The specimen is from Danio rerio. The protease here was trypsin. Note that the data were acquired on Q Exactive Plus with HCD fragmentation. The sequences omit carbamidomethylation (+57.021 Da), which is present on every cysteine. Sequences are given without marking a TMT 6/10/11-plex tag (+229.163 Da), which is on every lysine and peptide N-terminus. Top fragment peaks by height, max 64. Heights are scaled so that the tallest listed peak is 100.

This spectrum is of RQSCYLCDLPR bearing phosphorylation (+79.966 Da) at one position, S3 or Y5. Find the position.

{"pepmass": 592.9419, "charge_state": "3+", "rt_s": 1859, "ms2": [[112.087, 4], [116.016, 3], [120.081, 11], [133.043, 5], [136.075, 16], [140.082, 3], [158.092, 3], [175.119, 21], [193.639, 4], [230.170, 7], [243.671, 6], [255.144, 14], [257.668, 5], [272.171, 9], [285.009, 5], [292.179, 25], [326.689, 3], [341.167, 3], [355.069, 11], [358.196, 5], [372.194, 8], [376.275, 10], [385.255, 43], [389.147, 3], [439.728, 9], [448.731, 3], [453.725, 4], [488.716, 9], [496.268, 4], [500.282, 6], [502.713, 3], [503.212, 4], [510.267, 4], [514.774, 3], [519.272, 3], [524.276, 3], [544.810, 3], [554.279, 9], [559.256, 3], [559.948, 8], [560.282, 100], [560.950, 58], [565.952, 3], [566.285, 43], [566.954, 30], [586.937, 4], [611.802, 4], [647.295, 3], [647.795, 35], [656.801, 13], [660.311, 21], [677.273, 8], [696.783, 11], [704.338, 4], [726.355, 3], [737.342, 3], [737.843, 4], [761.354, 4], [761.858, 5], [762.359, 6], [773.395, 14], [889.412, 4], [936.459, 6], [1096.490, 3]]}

A modification at S3 accounts for b3 2+ at 341.167, y7 at 936.459 and y8 at 1096.490, whereas one at Y5 does not. S3 carries the modification: RQS(+79.97)CYLCDLPR.

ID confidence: 99%
Marked peaks: 112.087: immonium R-NH3, 133.043: immonium C(cam), 136.075: immonium Y, 158.092: y1-NH3, 175.119: y1, 193.639: b1 2+, 230.170: whole tag, 255.144: y2-NH3, 257.668: b2 2+, 272.171: y2, 292.179: b3-H3PO4 2+, 341.167: b3 2+, 372.194: b4-H3PO4 2+, 385.255: y3, 389.147: LCD internal, 453.725: b5-H3PO4 2+, 500.282: y4, 502.713: b5 2+, 503.212: b5 2+ isotope, 510.267: b6-H3PO4 2+, 559.256: b6 2+, 560.282: precursor-H3PO4 3+, 586.937: precursor-H2O 3+, 647.795: b8-H3PO4 2+, 660.311: y5, 696.783: b8 2+, 704.338: b9-H3PO4 2+, 773.395: y6, 936.459: y7, 1096.490: y8